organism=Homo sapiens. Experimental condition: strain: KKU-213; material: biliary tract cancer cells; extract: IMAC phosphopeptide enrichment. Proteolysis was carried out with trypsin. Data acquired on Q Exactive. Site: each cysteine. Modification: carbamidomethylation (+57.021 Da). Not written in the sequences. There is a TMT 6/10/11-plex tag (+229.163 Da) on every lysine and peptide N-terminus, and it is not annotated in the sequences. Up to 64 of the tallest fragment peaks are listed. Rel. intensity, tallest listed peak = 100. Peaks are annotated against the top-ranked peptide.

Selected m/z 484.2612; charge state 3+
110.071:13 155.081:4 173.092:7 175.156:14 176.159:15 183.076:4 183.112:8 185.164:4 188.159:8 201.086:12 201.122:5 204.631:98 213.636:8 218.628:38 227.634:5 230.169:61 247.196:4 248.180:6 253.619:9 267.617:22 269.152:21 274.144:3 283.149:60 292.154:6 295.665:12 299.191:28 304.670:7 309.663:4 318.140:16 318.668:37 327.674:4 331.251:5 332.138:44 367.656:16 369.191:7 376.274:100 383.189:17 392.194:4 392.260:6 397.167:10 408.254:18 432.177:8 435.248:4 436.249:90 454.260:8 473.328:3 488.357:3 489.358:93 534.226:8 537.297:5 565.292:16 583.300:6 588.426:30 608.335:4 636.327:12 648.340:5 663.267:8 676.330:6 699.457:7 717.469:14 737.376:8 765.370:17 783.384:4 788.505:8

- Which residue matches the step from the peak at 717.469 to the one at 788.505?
  The two peaks differ by 71.036; this matches alanine (A), residue mass 71.037.

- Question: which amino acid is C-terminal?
  It is lysine (K).

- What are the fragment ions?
  110.071 → Imm-H
173.092 → int(EA-CO)
183.076 → int(EA-H2O)
201.086 → int(EA)
218.628 → b2-H3PO4²⁺
230.169 → cleaved tag
267.617 → b2²⁺
283.149 → b3-H3PO4²⁺
318.668 → b4-H3PO4²⁺
332.138 → b3²⁺
367.656 → b4²⁺
376.274 → y1
383.189 → b5-H3PO4²⁺
397.167 → b1
432.177 → b5²⁺
436.249 → b2-H3PO4
489.358 → y2
534.226 → b2
565.292 → b3-H3PO4
588.426 → y3
636.327 → b4-H3PO4
663.267 → b3
699.457 → y4-H2O
717.469 → y4
765.370 → b5-H3PO4
788.505 → y5

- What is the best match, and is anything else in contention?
  S(ph)HEAEVLK
P(correct): 99%

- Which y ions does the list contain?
  y1, y2, y3, y4 and y5.

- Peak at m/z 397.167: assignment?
  You are looking at b1 at m/z 397.167, which corresponds to the first residue (S), charge 1+.

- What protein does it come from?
  Stathmin (STMN1, P16949), residues 63 to 70.

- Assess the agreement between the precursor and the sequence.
  The calculated m/z equals 484.2618; accordingly, the error equals -1.1 ppm.